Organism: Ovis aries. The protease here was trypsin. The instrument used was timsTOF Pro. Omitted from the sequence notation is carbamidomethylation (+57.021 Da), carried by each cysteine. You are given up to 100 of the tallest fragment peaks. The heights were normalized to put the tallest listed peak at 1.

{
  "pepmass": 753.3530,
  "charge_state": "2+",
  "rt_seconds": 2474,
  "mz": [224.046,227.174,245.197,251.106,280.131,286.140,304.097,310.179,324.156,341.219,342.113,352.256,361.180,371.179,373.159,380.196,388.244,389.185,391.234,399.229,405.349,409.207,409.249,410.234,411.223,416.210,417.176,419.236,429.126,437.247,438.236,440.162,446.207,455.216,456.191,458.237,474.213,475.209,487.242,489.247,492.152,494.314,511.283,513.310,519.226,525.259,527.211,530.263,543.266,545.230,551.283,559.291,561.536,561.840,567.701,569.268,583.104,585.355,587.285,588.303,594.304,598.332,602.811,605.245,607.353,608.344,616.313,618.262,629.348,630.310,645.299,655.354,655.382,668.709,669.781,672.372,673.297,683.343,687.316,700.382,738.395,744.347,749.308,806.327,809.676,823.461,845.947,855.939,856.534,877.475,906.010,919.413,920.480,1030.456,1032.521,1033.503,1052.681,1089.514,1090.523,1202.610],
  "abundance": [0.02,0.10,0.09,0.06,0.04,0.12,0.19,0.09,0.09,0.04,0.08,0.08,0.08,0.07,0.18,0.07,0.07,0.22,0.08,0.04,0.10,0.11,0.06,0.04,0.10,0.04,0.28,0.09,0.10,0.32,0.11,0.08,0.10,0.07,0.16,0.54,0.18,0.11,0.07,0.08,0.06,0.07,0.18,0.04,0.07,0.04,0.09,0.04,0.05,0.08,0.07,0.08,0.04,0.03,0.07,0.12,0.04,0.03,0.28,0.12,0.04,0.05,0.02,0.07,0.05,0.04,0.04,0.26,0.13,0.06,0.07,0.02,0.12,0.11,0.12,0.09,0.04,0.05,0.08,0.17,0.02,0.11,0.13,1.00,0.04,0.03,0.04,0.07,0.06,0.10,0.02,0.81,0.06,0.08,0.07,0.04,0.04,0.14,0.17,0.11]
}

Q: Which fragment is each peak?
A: 361.180 = y_3 +GER, 458.237 = y_4 +P, 618.262 = y_5 +C, 749.308 = y_6 +M, 806.327 = y_7 +G, 919.413 = y_8 +L, 1089.514 = y_10 +GL, 1202.610 = y_11 +L, 304.097 = b_3 +GMD, 417.176 = b_4 +L, 587.285 = b_6 +GL, 700.382 = b_7 +L, 456.191 = b_5-H2O, 569.268 = b_6-H2O, 1030.456 = b_10-H2O, 389.185 = a_4, 559.291 = a_6, 672.372 = a_7, 744.347 = precursor-H2O++, 227.174 = internal LL, 286.140 = internal DLG, 341.219 = internal GLLG, 1090.523 = y_10 13C

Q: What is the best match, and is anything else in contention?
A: GMDLGLLGMCPGER, 99%

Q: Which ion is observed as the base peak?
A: For m/z 806.327, the assignment is y_7: the last 7 residues (GMCPGER), charge 1+.

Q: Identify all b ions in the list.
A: b3, b4, b6 and b7.

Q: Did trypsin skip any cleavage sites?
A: No missed sites.

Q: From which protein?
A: peptidylprolyl isomerase (JEQ12_002755, A0A836CXT9), residues 215 to 228; number of other genes with the same peptide: 1.